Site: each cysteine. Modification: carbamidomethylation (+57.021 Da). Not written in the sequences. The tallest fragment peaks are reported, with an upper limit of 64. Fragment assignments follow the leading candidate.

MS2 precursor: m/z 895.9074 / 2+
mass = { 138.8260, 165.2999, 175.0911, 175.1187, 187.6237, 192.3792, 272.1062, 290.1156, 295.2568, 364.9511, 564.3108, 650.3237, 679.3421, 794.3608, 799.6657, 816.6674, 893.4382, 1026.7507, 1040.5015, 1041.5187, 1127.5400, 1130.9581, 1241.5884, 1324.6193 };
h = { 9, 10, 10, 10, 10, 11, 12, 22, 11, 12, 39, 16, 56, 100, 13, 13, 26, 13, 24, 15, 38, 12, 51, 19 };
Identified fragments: 175.0911 a2 | 175.1187 y1 | 272.1062 b3-H2O | 290.1156 b3 | 564.3108 y4 | 679.3421 y5 | 794.3608 y6 | 893.4382 y7 | 1040.5015 y8 | 1127.5400 y9 | 1241.5884 y10 | 1324.6193 y11-CH4SO
Possible identities:
1. AMSIM[Oxidation]NSFVN[Deamidated]DIFER | 99%
Calculated monoisotopic mass: 1789.8015 Da
Explained intensity: 74%
Bond coverage: 9 of 14
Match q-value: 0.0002
Precursor neutral mass: 1789.800 Da
Order not fixed by the main ion series: A1-S3, I4-M5, I12-E14

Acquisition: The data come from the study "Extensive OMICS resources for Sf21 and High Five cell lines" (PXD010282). Species in the dataset: Spodoptera frugiperda and Trichoplusia ni. Sample conditions: strain: High Five; material: cells; extract: tryptic peptides, high pH reversed-phase prefractionated; method: MaxQuant Andromeda peak list, HCD FTMS. Proteins were digested with trypsin. Charge deconvolution was applied to those fragments whose charge was readable.